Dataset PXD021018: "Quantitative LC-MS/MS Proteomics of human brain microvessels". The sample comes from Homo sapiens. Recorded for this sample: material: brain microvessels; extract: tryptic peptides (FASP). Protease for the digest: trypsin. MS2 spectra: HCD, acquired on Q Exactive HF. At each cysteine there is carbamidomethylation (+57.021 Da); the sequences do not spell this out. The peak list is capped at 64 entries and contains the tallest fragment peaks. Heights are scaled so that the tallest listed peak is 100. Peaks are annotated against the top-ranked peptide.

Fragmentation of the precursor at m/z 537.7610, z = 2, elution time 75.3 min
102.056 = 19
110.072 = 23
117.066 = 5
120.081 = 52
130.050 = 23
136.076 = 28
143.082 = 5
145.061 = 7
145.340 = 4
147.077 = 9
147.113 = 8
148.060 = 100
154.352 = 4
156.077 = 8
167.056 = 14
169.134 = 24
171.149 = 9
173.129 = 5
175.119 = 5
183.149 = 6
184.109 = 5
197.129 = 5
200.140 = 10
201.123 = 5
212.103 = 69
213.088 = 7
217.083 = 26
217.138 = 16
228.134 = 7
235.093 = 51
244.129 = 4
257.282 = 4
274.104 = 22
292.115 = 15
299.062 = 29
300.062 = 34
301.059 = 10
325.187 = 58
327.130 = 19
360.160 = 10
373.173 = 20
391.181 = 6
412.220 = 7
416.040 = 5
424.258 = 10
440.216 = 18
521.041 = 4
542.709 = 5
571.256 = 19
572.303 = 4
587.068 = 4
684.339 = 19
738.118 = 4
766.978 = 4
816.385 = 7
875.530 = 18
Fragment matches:
102.056 imm E
130.050 y1-H2O
148.060 y1
217.083 y2-H2O
217.138 a2
235.093 y2
244.129 internal VGS
274.104 y3-H2O
292.115 y3
325.187 internal PNI
327.130 internal DPN
360.160 b3
373.173 y4-H2O
391.181 y4
424.258 internal PNIV
440.216 internal DPNI
571.256 b5
684.339 b6
Proposed sequence: IMDPNIVGSE
Estimated confidence: confident
Elemental formula: C45H75N11O17S
Calculated monoisotopic mass: 1073.5063 Da
Mass error: +1.1 ppm
Explained intensity: 50%
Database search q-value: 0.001
Protein match: ATP synthase F(1) complex subunit beta, mitochondrial (ATP5F1B, P06576)
Residues: 407-416